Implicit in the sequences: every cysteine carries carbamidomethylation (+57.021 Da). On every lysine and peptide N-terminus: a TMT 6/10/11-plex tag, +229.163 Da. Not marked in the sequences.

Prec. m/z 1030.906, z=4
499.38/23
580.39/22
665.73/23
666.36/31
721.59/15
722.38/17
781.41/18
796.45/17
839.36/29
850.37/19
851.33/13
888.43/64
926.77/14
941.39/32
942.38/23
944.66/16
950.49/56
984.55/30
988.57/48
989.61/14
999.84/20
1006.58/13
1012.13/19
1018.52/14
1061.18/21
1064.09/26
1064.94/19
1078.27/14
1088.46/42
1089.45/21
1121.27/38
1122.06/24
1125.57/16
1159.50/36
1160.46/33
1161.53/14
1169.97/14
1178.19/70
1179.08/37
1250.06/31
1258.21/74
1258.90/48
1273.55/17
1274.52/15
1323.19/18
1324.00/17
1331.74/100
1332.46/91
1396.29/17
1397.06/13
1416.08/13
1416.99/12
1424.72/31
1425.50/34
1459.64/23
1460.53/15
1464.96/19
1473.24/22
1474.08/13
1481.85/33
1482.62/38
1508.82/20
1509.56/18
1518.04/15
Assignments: 1064.09: y16^2, 1121.27: y17^2 +N, 1178.19: y18^2 +N, 1258.21: y19^2 +C, 1331.74: y20^2 +F, 1396.29: y21^2 +E, 1424.72: y22^2 +G, 1481.85: y23^2 +N, 666.36: b3 +LYC, 781.41: b4 +D, 941.39: b5 +C, 1088.46: b6 +F, 1159.50: b7 +A, 1273.55: b8 +N, 1459.64: b10 +GE, 942.38: b5 13C, 1089.45: b6 13C, 1160.46: b7 13C, 1274.52: b8 13C
Candidate: LYCDCFANGEFCNNCNCTNCYNNLEHENER (confidence 90%)
PTMs: only the fixed ones
Formula: C163[13C]4H243N50[15N]O60S6
Monoisotopic mass: 4119.5960 Da
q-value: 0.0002
Taxon: Homo sapiens

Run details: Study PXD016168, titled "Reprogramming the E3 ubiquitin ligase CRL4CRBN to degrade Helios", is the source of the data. In terms of species, the sample is from Homo sapiens. Conditions of this sample: run type: fraction series; strain: Jurkat; material: cells; health: T-cell acute lymphoblastic leukemia cell line; time: 4 hours; tmt channels: vehicle (DMSO) x3, ALV1 1 µM, ALV2 1 µM; fraction: 5. Digestion was done with trypsin. MS2 spectra: CID, acquired on Orbitrap Fusion Lumos. MS2 resolution: low (0.5 m/z tolerance).